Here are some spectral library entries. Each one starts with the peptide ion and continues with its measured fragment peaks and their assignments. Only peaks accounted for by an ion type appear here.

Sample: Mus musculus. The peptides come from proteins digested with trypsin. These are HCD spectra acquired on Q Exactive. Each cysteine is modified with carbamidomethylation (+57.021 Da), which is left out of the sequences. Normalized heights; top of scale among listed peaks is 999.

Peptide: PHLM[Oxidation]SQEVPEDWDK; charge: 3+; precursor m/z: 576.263
129.102 160 y1-18
147.113 310 y1
235.119 153 b2
342.131 155 PED internal
355.668 113 b6^2+
395.175 284 y6^2+
448.222 210 y3
495.237 143 b4
563.245 157 y4
643.235 154 PEDWD internal
710.335 155 b6
789.339 999 y6
839.370 501 b7
Probability correct: 98%

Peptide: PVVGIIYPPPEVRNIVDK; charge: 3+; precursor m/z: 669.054
147.113 277 y1
169.134 864 a2
197.129 779 b2
233.129 167 YP-28 internal
261.124 129 YP internal
270.182 147 VGI internal
284.196 190 GII internal
296.196 131 b3
353.218 222 b4
438.309 147 a5
466.300 158 b5
575.323 121 y10-17^2+
583.834 202 y10^2+
632.355 999 y11^2+
713.891 260 y12^2+
1069.597 168 y9
1166.657 350 y10
1263.696 474 y11
Probability correct: 99%

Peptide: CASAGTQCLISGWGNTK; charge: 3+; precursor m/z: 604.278
129.102 124 y1-18
133.043 195 a1
147.113 113 y1
159.091 117 imm W
232.075 114 b2
362.204 120 y3
419.224 249 y4
530.207 119 b6-18
662.329 396 y6
749.353 999 y7
836.304 156 b8
862.448 429 y8
975.526 147 y9
Probability correct: 99%

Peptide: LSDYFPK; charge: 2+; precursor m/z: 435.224
70.066 106 imm P
84.081 40 imm K-17
86.097 999 imm L/I
120.081 63 imm F
129.102 47 y1-18
130.086 19 y1-17
136.076 79 imm Y
147.113 59 y1
173.128 147 a2
201.124 60 b2
203.067 11 SD internal
226.155 57 y2-18
244.165 295 y2
251.102 13 DY-28 internal
279.098 18 DY internal
366.128 43 SDY internal
391.231 36 y3
554.296 26 y4
669.328 33 y5
756.355 51 y6
Probability correct: 99%